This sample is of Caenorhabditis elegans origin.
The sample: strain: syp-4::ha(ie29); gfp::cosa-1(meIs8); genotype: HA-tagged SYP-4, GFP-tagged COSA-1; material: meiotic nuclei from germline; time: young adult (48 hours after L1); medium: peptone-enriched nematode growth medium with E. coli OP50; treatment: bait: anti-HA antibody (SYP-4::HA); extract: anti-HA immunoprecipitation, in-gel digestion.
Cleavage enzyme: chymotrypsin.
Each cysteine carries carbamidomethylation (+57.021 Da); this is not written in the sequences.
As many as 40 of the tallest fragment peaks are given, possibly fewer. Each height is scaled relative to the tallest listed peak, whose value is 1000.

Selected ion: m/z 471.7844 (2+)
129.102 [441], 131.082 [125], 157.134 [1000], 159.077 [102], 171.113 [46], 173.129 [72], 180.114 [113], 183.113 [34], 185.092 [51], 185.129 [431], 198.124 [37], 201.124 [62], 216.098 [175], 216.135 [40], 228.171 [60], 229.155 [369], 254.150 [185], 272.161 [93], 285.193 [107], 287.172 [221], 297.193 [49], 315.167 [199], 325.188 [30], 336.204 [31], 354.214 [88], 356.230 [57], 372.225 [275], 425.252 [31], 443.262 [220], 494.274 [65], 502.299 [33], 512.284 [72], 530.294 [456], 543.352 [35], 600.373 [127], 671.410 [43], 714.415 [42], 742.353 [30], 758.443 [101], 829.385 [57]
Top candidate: ALSAGVKSPL
Confidence: confident
Calculated monoisotopic mass: 941.5546 Da
Intensity explained: 66%
Bonds covered: 5 of 9
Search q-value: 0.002
Source protein: Putative aminopeptidase W07G4.4 (lap-2, Q27245)
Residues: 108-117
Species: Caenorhabditis elegans
Precursor neutral mass: 941.554 Da
Ions assigned: 229.155 y2; 543.352 y5; 600.373 y6; 671.410 y7; 758.443 y8; 185.129 b2; 272.161 b3; 714.415 b8; 254.150 b3-18; 325.188 b4-18; 157.134 a2; 131.082 int SA-28; 159.077 int SA; 173.129 int LS-28; 183.113 int LS-18; 185.092 int SP; 198.124 int KS-18; 201.124 int LS; 216.098 int SAG; 216.135 int KS; 228.171 int VK; 285.193 int GVK; 315.167 int SAGV; 356.230 int AGVK; 372.225 int GVKS